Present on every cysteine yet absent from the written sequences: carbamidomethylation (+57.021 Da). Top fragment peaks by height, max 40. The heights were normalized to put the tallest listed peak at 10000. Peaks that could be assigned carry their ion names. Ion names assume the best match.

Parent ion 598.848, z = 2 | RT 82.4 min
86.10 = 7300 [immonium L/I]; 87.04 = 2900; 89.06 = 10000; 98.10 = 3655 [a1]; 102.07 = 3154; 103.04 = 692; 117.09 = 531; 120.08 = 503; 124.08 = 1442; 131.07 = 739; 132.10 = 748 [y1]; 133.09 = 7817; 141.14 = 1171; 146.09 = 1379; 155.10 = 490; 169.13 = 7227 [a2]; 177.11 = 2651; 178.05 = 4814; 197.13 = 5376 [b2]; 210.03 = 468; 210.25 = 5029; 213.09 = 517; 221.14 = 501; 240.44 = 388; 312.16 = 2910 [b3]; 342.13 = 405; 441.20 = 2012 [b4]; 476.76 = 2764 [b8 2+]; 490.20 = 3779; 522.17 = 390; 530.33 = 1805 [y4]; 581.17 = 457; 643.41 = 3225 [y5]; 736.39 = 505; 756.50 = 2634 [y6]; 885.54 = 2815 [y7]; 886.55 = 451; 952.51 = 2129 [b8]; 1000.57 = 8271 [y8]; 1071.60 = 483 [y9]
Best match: (+26.02)-VADELLRELL
Confidence in the match: 80%
Could also be: none of these (confidence 20%)
Observed mass: 1195.681 Da

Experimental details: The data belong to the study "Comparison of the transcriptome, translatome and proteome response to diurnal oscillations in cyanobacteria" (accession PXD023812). Sample species: Synechocystis sp. PCC 6803 substr. GT-I. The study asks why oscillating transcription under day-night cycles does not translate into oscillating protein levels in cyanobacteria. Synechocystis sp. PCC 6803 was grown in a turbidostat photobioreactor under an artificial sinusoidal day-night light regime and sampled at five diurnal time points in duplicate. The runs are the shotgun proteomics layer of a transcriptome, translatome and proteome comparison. Experimental condition: strain: PCC 6803 substrain GT-I; material: cells; medium: BG-11; setting: turbidostat photobioreactor, artificial day-night light regime, 7% CO2. The proteins underwent trypsin digestion. Instrument: Q Exactive HF (fragmentation by HCD).